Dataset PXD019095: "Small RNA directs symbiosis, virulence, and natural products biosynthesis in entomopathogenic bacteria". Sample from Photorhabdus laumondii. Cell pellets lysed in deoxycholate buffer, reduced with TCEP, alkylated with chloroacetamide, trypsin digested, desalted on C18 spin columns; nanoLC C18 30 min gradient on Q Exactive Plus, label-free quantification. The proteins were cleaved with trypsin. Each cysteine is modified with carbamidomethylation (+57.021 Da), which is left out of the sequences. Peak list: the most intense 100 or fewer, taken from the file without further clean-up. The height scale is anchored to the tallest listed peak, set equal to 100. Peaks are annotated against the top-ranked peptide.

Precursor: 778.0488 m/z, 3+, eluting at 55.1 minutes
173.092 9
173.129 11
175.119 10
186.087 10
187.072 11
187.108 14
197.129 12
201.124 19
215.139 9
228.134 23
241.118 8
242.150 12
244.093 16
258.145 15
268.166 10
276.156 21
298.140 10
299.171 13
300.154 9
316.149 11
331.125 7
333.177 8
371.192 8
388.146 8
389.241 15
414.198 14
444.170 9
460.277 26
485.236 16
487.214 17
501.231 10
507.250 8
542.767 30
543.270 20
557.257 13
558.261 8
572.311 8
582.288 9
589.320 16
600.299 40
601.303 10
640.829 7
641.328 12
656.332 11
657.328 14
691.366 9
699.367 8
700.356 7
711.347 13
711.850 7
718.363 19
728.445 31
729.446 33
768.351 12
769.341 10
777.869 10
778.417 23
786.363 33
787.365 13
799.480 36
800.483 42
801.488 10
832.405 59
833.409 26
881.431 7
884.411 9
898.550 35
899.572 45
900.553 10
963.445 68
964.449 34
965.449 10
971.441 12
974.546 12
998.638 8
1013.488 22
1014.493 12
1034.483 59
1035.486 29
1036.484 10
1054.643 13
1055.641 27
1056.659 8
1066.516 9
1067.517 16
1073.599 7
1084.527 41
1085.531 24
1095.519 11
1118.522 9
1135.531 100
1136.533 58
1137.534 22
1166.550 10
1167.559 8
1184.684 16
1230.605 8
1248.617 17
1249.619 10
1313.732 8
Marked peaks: y2 +EK 276.156; y3 +I 389.241; y4 +A 460.277; y5 +E 589.320; y6 +E 718.363; y7 +N 832.405; y8 +M 963.445; y9 +A 1034.483; y10 +T 1135.531; y11 +L 1248.617; y20++ 1066.516; y20+++ 711.347; b2 +IS 201.124; b3 +D 316.149; b5 +QG 501.231; b6 +V 600.299; b8 +GE 786.363; b10 +IN 1013.488; b11 +A 1084.527; y2-H2O 258.145; y6-H2O 700.356; y11-H2O 1230.605; b3-H2O 298.140; b6-H2O 582.288; b8-H2O 768.351; b8-NH3 769.341; b9-H2O 881.431; a2 173.129; a6 572.311; TA internal 173.092; QG internal 186.087; GE internal 187.072; LT-H2O internal 197.129; LT internal 215.139; IN internal 228.134; DQ internal 244.093; INA internal 299.171; GEI internal 300.154; SDQ internal 331.125; SDQG internal 388.146; GEIN internal 414.198; NEEA internal 444.170; b6 iso1 601.303; b8 iso1 787.365; y7 iso1 833.409; y8 iso1 964.449; y8 iso2 965.449; b10 iso1 1014.493; y9 iso1 1035.486; y9 iso2 1036.484; b11 iso1 1085.531; y10 iso1 1136.533; y10 iso2 1137.534; y11 iso1 1249.619
Candidate: ISDQGVGEINALTAMNEEAIEK
Probability: 0.99
Modifications: none
Monoisotopic mass: 2331.1264 Da
Precursor error: -0.8 ppm
Share of listed intensity explained: 61%
Bonds covered: 16 of 21
Observed mass: 2331.125 Da
Order taken from the database: I1-S2, Q4-G5, G7-E8, I9-N10, E21-K22
Likely interfering peptide: AAVEEGVVAGGGVALVR (2+), giving y1 175.119; b3 242.150; b4 371.192; b6 557.257; b7 656.332; y8 728.445; y9 799.480; y10 898.550; y12 1054.643